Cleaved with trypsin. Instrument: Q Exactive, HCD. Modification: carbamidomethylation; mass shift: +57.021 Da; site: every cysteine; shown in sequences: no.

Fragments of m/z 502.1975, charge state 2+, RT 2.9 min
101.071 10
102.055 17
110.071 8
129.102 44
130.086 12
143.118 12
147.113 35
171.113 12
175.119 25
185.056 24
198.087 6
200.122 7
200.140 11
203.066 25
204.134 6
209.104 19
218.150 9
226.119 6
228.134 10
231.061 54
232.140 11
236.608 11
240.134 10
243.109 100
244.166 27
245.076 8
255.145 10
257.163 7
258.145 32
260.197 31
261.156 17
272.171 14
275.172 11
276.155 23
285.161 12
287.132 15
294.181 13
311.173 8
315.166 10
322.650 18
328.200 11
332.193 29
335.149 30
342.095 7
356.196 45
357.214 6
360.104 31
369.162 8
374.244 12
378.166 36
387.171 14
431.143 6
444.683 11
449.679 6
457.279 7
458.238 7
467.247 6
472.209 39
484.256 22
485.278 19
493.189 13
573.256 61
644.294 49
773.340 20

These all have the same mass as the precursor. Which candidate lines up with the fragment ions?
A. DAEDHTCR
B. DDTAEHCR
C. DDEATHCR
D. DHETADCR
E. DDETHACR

C

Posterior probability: 0.99
Fragment matches: {"102.06": "Imm-E", "110.07": "Imm-H", "175.12": "y1", "203.07": "a2", "231.06": "b2", "287.13": "y4(2+)", "322.65": "y5(2+)", "335.15": "y2", "342.10": "b3-H2O", "360.10": "b3", "378.17": "y6-H2O(2+)", "387.17": "y6(2+)", "431.14": "b4", "444.68": "y7(2+)", "472.21": "y3", "493.19": "precursor-H2O(2+)", "573.26": "y4", "644.29": "y5", "773.34": "y6"}